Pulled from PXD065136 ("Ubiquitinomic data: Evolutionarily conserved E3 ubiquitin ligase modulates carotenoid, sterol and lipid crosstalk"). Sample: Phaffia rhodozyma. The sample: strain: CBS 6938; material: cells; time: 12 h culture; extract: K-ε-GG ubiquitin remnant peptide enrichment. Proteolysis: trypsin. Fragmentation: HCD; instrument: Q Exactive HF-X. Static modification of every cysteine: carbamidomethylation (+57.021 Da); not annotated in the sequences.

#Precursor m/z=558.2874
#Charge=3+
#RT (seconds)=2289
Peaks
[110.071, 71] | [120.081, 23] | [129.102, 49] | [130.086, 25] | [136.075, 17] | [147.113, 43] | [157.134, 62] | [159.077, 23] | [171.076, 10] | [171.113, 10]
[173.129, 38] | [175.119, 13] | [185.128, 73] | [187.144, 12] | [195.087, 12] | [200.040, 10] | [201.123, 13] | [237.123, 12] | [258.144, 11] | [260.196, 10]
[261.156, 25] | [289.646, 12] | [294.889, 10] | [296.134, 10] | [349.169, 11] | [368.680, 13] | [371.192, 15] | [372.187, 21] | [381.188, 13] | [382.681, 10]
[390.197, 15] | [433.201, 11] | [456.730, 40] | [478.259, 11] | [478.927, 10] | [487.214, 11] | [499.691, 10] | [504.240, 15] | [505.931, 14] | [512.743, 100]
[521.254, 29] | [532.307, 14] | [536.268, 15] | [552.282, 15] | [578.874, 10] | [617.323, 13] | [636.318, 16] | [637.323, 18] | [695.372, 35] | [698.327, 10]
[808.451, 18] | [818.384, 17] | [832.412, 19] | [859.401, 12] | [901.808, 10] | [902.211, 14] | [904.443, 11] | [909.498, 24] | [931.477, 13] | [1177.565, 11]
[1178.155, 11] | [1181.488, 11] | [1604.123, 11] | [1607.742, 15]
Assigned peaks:
- 110.071: H immonium
- 129.102: y1-H2O
- 130.086: y1-NH3
- 136.075: Y immonium
- 147.113: y1
- 159.077: b2
- 258.144: y5-NH3^2
- 260.196: y2
- 296.134: b3
- 382.681: b7^2
- 433.201: b8^2
- 532.307: y5
- 552.282: parent-H2O^3
- 695.372: y6
- 698.327: b13-H2O^2
- 808.451: y7
- 909.498: y8
Peptide: TGHAM(+15.99)LHTLYGQSLK [very high]
Mods: oxidation on M5 | Molecular formula: C73H117N21O22S | Calculated mass: 1671.8403 Da | Precursor error: +0.1 ppm | Species: Phaffia rhodozyma